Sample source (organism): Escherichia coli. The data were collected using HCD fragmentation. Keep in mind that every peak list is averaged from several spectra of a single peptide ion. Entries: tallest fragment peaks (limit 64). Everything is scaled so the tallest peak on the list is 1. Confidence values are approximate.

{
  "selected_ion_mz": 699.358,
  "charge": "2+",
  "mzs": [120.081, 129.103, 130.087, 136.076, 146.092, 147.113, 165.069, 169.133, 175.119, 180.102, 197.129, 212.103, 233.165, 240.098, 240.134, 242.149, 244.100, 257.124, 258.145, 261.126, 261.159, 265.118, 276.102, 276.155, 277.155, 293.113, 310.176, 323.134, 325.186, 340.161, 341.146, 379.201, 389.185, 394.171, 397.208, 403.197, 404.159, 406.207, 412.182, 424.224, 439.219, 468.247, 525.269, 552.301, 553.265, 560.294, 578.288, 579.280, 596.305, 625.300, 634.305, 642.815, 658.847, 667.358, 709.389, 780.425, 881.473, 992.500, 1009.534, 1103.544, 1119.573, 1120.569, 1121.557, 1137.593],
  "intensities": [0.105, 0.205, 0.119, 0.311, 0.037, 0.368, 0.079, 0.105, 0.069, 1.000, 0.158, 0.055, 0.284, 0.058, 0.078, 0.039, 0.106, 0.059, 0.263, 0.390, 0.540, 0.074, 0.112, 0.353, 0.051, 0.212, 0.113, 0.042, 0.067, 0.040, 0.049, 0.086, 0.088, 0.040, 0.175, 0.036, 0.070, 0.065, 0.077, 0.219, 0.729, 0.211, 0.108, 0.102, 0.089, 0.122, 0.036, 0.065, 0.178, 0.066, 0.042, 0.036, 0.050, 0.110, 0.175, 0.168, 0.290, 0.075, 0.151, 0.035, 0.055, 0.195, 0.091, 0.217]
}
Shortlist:
#1 IM[Oxidation]QQTALQASYK (near certain)
Monoisotopic mass: 1396.7021 Da
Ion assignments: 129.103 (y1-H2O), 130.087 (y1-NH3), 136.076 (imm Y), 147.113 (y1), 197.129 (b2-CH4SO), 261.126 (b2), 310.176 (y2), 325.186 (b3-CH4SO), 379.201 (y3-H2O), 389.185 (b3), 397.208 (y3), 404.159 (int M[Oxidation]QQ), 468.247 (y4), 560.294 (y10-H2O^2), 578.288 (y5-H2O), 579.280 (y5-NH3), 596.305 (y5), 634.305 (y11-NH3^2), 642.815 (y11^2), 667.358 (parent-CH4SO^2), 709.389 (y6), 780.425 (y7), 881.473 (y8), 992.500 (y9-NH3), 1009.534 (y9), 1119.573 (y10-H2O), 1120.569 (y10-NH3), 1121.557 (y10-NH3 M+1), 1137.593 (y10)